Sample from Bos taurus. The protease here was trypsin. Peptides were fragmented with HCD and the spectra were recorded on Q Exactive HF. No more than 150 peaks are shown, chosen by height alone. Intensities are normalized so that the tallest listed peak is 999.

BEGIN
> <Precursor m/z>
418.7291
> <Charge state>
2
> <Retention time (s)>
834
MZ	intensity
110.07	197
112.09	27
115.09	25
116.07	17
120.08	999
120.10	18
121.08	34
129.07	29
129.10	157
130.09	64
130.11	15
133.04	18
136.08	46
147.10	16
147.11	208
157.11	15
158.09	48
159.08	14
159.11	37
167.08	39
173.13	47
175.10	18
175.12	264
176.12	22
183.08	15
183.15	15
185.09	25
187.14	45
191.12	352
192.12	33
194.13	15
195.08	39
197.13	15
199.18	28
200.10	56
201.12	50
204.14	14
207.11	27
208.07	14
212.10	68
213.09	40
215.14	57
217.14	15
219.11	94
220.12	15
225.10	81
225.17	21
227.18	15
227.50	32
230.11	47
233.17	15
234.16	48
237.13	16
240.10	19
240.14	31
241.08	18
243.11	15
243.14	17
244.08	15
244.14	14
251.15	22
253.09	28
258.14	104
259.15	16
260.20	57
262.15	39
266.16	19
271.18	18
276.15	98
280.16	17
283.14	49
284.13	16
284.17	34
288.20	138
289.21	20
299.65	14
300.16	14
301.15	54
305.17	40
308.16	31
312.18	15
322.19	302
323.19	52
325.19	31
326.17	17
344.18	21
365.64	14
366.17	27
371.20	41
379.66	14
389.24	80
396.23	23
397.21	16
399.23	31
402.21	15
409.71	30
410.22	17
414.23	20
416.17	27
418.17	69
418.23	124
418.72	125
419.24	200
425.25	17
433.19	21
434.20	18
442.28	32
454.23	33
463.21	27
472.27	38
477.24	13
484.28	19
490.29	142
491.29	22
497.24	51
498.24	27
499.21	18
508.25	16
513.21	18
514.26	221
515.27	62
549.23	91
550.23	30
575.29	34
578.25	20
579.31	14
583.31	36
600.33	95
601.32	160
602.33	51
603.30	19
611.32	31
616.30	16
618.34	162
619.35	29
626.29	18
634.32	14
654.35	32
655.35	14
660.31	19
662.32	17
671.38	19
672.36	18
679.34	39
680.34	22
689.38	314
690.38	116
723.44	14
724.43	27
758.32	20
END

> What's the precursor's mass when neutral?
Computed: 835.444 Da. Method: (m/z − 1.00728) × 2.

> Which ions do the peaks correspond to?
147.11 y1 +K, 276.15 y2 +E, 389.24 y3 +L, 490.29 y4 +T, 618.34 y5 +Q, 689.38 y6 +A, 219.11 b2 +FA, 129.10 y1-H2O, 130.09 y1-NH3, 258.14 y2-H2O, 472.27 y4-H2O, 600.33 y5-H2O, 601.32 y5-NH3, 191.12 a2, 410.22 parent-NH3²⁺, 187.14 int. TL-CO, 197.13 int. TL-H2O, 200.10 int. AQ, 212.10 int. QT-H2O, 215.14 int. TL, 230.11 int. QT, 283.14 int. AQT-H2O, 301.15 int. AQT, 344.18 int. TLE, 414.23 int. AQTL, 120.08 Imm-F, 121.08 Imm-F+i, 130.11 y1-H2O+i, 192.12 a2+i, 220.12 b2+i, 259.15 y2-H2O+i, 491.29 y4+i, 602.33 y5-NH3+i, 619.35 y5+i, 690.38 y6+i

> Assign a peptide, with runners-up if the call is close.
FAQTLEK [confident, 99%]

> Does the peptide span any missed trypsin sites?
No, none.

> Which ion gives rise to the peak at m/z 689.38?
The signal at m/z 689.38 corresponds to y6, namely the last 6 residues (AQTLEK), charge 1+.

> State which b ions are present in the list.
b2.